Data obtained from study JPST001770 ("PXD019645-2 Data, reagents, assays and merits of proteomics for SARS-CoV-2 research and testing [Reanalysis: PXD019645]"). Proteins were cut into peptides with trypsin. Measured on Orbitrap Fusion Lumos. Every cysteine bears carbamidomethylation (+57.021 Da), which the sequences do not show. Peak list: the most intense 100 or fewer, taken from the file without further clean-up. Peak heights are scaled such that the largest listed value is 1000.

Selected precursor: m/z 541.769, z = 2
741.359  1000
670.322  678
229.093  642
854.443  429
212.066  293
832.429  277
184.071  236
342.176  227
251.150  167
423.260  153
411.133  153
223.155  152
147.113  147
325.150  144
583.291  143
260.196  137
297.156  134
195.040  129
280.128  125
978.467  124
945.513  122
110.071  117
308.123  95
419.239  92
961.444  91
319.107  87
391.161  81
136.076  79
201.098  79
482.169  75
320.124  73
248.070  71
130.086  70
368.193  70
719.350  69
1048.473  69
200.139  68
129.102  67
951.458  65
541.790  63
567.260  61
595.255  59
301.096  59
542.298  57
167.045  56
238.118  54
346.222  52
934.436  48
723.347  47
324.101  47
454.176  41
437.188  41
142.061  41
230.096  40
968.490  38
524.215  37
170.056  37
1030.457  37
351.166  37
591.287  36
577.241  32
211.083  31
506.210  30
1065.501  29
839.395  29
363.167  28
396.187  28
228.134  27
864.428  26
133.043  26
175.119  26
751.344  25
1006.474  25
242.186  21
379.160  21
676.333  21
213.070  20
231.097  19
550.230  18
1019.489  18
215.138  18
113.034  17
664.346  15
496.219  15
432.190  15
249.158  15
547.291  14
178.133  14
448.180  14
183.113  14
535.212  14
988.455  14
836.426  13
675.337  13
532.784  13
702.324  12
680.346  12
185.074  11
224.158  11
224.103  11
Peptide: NNLASCYLK 0.99
PTMs: only the fixed ones
Molecular formula: C46H75N13O15S
Calculated mass: 1081.5226 Da
Bond coverage: 8 of 8
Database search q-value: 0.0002
Stretches of unproven order: none
Assignments:
y1	147.113
y2	260.196
y3	423.260
y4	583.291
y5	670.322
y6	741.359
y7	854.443
y8	968.490
b2	229.093
b3	342.176
y1-18	129.102
y1-17	130.086
y2-18	242.186
y6-18	723.347
y7-18	836.426
y8-17	951.458
b2-18	211.083
b2-17	212.066
b3-17	325.150
b4-17	396.187
a2	201.098
NL-28 internal	200.139
NL internal	228.134
SC internal	248.070
ASC-18 internal	301.096
ASC internal	319.107
CY internal	324.101
SCY internal	411.133
LASC internal	432.190
CYL internal	437.188
ASCY internal	482.169
SCYL internal	524.215
immonium C(cam)	133.043
immonium Y	136.076
b2-17 M+1	213.070
b2 M+1	230.096